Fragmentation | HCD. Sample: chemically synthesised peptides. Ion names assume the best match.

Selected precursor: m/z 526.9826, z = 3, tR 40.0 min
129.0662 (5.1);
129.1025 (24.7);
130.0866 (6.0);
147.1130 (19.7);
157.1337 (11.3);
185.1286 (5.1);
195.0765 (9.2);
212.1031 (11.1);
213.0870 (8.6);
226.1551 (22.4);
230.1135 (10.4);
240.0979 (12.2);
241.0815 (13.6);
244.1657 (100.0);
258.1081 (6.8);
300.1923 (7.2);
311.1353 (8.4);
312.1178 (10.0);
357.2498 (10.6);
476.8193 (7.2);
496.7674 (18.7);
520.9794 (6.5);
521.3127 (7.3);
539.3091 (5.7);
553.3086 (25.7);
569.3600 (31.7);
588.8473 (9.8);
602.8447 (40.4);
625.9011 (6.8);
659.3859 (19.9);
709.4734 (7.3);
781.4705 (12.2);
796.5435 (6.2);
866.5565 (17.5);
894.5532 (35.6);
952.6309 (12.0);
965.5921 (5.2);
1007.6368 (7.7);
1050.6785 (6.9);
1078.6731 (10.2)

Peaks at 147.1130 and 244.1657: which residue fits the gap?
The interval measures 97.0527 and matches proline (P), residue mass 97.0528.

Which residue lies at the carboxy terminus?
The residue is lysine (K).

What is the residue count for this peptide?
15 residues.

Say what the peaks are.
  147.1130 y1 +K
  244.1657 y2 +P
  357.2498 y3 +L
  796.5435 y7
  952.6309 y9 +GV
  476.8193 y9++
  569.3600 y11++ +GQ
  625.9011 y12++ +L
  258.1081 b2 +QE
  129.1025 y1-H2O
  130.0866 y1-NH3
  226.1551 y2-H2O
  240.0979 b2-H2O
  241.0815 b2-NH3
  311.1353 b3-H2O
  312.1178 b3-NH3
  496.7674 b10-H2O++
  553.3086 b11-H2O++
  602.8447 b12-H2O++
  659.3859 b13-H2O++
  230.1135 a2
  520.9794 p-H2O+++
  521.3127 p-NH3+++
  157.1337 internal AL-CO
  185.1286 internal AL

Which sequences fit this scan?
1) QEALGQGVARLVLPK [99%]

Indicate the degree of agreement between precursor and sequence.
m/z (calc) = 526.9824; error = +0.4 ppm.